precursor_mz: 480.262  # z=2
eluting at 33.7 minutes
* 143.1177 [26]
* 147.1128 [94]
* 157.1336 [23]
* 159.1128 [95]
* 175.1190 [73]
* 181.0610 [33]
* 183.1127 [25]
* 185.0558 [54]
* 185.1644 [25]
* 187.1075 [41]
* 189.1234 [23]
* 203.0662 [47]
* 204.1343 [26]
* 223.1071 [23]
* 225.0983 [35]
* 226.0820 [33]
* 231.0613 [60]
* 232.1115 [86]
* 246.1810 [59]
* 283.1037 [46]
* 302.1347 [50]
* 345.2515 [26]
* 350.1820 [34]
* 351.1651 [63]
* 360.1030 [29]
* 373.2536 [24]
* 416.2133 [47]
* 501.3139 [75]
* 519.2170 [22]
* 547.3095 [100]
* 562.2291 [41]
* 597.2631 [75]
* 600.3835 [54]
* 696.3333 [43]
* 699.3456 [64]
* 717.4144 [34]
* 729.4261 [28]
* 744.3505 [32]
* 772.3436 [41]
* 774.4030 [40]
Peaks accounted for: 547.31 (y5), 147.11 (y1), 597.26 (b6-H2O), 246.18 (y2), 302.13 (int SDV), 283.10 (b3-NH3), 696.33 (b7-H2O), 225.10 (b2-H2O), 717.41 (y7), 226.08 (b2-NH3), 345.25 (y3)
Leading candidate: QNGISDVVK (confidence 99%)
PTMs: none; Elemental formula: C40H70N12O15; Share of listed intensity explained: 32%; Cleavages seen: 5 of 8; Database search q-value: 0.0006; Cleavage: one end was not made by the enzyme

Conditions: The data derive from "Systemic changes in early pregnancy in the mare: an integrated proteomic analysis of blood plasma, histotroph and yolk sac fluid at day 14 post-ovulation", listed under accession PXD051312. Sample from Equus caballus. Digested with trypsin. Precursors were fragmented using HCD.